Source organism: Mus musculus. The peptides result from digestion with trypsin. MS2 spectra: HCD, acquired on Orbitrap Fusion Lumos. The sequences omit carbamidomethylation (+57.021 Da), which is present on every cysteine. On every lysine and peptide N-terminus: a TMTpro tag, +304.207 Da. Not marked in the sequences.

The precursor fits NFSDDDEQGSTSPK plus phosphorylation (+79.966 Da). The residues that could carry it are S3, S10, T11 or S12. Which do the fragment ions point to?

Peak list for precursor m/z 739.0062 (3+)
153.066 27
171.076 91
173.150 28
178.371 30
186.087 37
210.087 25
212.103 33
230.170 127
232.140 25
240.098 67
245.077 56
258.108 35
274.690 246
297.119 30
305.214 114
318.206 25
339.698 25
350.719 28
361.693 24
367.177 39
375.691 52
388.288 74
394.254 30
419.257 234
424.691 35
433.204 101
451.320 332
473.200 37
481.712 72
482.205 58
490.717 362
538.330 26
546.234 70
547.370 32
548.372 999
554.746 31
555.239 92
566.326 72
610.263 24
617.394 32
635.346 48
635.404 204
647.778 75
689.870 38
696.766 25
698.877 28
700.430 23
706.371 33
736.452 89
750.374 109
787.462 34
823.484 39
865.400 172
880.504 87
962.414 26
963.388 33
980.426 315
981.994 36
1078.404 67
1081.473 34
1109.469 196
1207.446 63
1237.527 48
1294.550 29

NFS(ph)DDDEQGSTSPK, modified at S3. The assignment to S3 agrees with y6 at 880.504, b6 at 1078.404 and b7 at 1207.446, while the assignment to S10 does not. Fits S3, not T11: y4 at 736.452, y6 at 880.504 and b6 at 1078.404. The fragment evidence, y3 at 635.404, y4 at 736.452 and y6 at 880.504, agrees with S3 but not with S12.

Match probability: 0.99
Matched peaks: y2 (548.372); y1 (451.320); b6-H3PO4 (980.426); y2 2+ (274.690); b1 (419.257); y3 (635.404); b7-H3PO4 (1109.469); b5-H3PO4 (865.400); cleaved tag (305.214); b4-H3PO4 (750.374); y4 (736.452); y6 (880.504); b2 (566.326); internal EQ-H2O (240.098); b6 (1078.404); b7 (1207.446); internal DE (245.077); b3-H3PO4 (635.346); b8-H3PO4 (1237.527); y5 (823.484); internal QG (186.087); internal EQ (258.108); y3-H2O (617.394); b9-H3PO4 (1294.550); a2 (538.330); y3 2+ (318.206)